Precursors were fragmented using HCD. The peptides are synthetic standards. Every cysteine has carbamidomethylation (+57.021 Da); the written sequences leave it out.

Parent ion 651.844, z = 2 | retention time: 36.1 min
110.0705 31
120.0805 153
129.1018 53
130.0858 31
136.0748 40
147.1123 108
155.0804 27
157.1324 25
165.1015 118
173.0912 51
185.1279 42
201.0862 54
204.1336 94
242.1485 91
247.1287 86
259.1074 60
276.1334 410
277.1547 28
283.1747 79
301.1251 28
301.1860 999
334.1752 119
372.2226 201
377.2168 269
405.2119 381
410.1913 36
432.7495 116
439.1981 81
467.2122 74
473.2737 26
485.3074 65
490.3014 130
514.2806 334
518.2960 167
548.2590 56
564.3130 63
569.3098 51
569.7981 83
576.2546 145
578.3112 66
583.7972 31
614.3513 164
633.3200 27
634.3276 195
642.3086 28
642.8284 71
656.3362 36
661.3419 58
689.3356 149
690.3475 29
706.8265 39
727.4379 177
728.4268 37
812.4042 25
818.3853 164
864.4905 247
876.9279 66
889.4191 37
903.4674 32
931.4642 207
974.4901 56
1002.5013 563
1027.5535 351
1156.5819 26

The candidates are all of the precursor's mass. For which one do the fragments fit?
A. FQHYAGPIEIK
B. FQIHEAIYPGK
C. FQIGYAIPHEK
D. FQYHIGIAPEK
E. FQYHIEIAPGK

E = FQYHIEIAPGK. b and y ions matched to peaks: 8 for A, 9 for B, 6 for C, 13 for D and 20 for E.

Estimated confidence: 99%
Assignments: y3 = 301.19 | b8 = 1002.50 | b2 = 276.13 | y9 = 1027.55 | y9++ = 514.28 | y8 = 864.49 | b7 = 931.46 | y4 = 372.22 | y7 = 727.44 | b6 = 818.39 | y6 = 614.35 | imm(F) = 120.08 | b5 = 689.34 | b4 = 576.25 | y8++ = 432.75 | y1 = 147.11 | y2 = 204.13 | b3 = 439.20 | y3-H2O = 283.17 | y10++ = 578.31 | y5 = 485.31 | b2-NH3 = 259.11 | a5 = 661.34 | a4 = 548.26 | y1-H2O = 129.10 | y10-H2O++ = 569.31 | int. IA = 185.13 | imm(Y) = 136.07 | a7 = 903.47 | imm(H) = 110.07 | y1-NH3 = 130.09 | int. PG = 155.08 | b10 = 1156.58 | int. IA-CO = 157.13